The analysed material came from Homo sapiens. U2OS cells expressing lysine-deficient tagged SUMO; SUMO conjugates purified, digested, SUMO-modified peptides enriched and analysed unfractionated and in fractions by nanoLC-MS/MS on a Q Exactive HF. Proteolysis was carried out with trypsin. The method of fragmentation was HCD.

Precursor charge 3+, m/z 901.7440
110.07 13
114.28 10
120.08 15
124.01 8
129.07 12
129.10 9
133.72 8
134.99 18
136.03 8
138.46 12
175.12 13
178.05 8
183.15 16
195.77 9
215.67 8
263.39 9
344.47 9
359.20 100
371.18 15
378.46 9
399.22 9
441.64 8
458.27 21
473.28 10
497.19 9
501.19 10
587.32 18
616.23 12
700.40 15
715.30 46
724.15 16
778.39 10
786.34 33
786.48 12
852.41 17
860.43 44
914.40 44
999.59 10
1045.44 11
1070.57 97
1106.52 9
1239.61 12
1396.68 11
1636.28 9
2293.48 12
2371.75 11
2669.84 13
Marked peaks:
110.07: Imm-H
175.12: y1
359.20: y3
371.18: int(PIC(+57.02))
458.27: y4
587.32: y5
616.23: b5
700.40: y6
715.30: b6
786.34: b7
860.43: y7
914.40: b8
1045.44: b9
1070.57: y9
Peptide call: AHDYEVAQMGN(+0.98)ADETPIC(+57.02)LEVPSR (0.50) or AHDYEVAQMGNADETPIC(+57.02)LEVPSR picked at isotope +1 (0.45)
Either deamidation, or the instrument picked a heavier isotope.
Source protein: Pogo transposable element with KRAB domain (POGK, Q9P215)
Protein positions: 352-375